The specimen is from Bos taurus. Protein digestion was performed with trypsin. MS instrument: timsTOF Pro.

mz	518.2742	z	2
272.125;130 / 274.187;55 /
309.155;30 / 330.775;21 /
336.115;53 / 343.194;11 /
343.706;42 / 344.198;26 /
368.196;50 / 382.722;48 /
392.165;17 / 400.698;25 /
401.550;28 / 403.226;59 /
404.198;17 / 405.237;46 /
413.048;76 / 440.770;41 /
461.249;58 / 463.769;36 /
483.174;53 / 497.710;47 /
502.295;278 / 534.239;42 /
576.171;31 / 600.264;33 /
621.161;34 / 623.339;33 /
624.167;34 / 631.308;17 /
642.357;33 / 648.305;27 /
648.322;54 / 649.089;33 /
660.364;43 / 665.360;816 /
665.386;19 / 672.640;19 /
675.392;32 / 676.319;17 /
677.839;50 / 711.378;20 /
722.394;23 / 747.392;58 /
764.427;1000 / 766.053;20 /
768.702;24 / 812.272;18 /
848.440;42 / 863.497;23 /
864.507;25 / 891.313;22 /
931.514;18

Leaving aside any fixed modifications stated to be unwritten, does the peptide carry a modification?
No reportable modification.

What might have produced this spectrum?
- DGVVYVEVR (confidence 99%)

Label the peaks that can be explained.
764.427 y6, 665.360 y5, 502.295 y4, 272.125 b3, 403.226 y3, 747.392 y6-NH3, 274.187 y2, 648.322 y5-NH3, 382.722 y6 2+, 864.507 y7 M+1, 863.497 y7